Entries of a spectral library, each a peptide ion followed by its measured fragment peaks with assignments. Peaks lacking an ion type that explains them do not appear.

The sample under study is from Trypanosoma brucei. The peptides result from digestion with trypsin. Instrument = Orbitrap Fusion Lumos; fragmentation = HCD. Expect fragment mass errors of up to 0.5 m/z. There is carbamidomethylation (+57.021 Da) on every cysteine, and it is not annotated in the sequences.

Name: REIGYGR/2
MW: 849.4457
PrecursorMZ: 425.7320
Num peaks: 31
129.13 46 a1+
136.09 82 imm. Y
157.09 31 y1-H2O+
175.10 89 y1+
215.10 50 y2-NH3+
232.13 11 y2+
258.14 11 a2+
269.12 33 b2-NH3+
286.11 24 b2+
371.24 16 a3+
378.17 16 y3-NH3+
382.28 12 b3-NH3+
395.37 19 y3+
399.32 13 b3+
435.19 13 y4-NH3+
439.27 25 b4-NH3+
452.24 48 y4+
453.25 12 y4+ isotope
456.25 61 b4+
457.29 12 b4+ isotope
565.35 80 y5+
566.32 31 y5+ isotope
591.34 55 a5+
602.35 18 b5-NH3+
619.36 36 b5+
620.34 13 b5+ isotope
648.41 23 a6+
659.33 16 b6-NH3+
676.38 50 b6+
694.38 100 y6+
695.41 32 y6+ isotope
P(correct): 99%

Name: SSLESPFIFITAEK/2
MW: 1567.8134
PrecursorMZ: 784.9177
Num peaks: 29
147.07 34 y1+ or a2+
157.07 21 b2-H2O+
175.07 49 b2+
260.23 14 a3+
270.16 92 b3-H2O+
276.12 23 y2+
288.14 25 b3+
329.28 20 y3-H2O+
330.19 29 y3-NH3+
347.19 26 y3+
389.23 13 a4+
399.22 18 b4-H2O+
417.25 26 b4+
448.29 70 y4+
449.23 18 y4+ isotope
486.18 17 b5-H2O+
533.36 24 y9++
561.37 40 y5+
562.31 18 y5+ isotope
708.45 74 y6+
709.47 22 y6+ isotope
821.49 36 y7+
968.59 25 y8+
1065.67 100 y9+
1066.59 58 y9+ isotope
1152.69 57 y10+
1153.70 32 y10+ isotope
1281.82 32 y11+
1282.83 18 y11+ isotope
P(correct): 99%

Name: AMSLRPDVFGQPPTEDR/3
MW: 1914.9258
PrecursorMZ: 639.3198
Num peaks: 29
157.15 6 y1-H2O+
175.17 40 y1+
203.16 10 b2+
290.20 13 y2+ or b3+
309.32 22 y5++
357.83 92 y6++
509.39 9 b9++
520.28 9 y4+
559.31 12 b5+
600.37 9 y5-NH3+
617.39 53 y5+
618.34 17 y5+ isotope
696.41 7 y6-H2O+
697.42 8 y6-NH3+
714.41 100 y6+
715.38 38 y6+ isotope
771.48 31 b7+
772.42 14 b7+ isotope
857.70 23 y15++
870.53 36 b8+
882.50 7 y8-NH3+
899.53 14 y8+
900.53 6 y8+ isotope
1017.56 10 b9+
1046.54 7 y9+
1074.58 18 b10+
1075.61 13 b10+ isotope
1202.64 25 b11+
1203.65 19 b11+ isotope
P(correct): 99%

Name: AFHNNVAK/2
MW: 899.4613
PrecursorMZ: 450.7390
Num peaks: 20
110.08 100 imm. H
120.09 81 imm. F
129.08 84 y1-H2O+
147.12 69 y1+
191.06 59 a2+
200.11 14 y2-H2O+
218.16 39 y2+
317.13 14 y3+
328.21 50 a3+
338.14 32 b3-H2O+
341.82 90 y6++
356.14 34 b3+
431.24 13 y4+
470.20 17 b4+
545.30 35 y5+
546.30 13 y5+ isotope
567.29 10 b5-NH3+
584.32 52 b5+
585.36 16 b5+ isotope
682.38 35 y6+
P(correct): 99%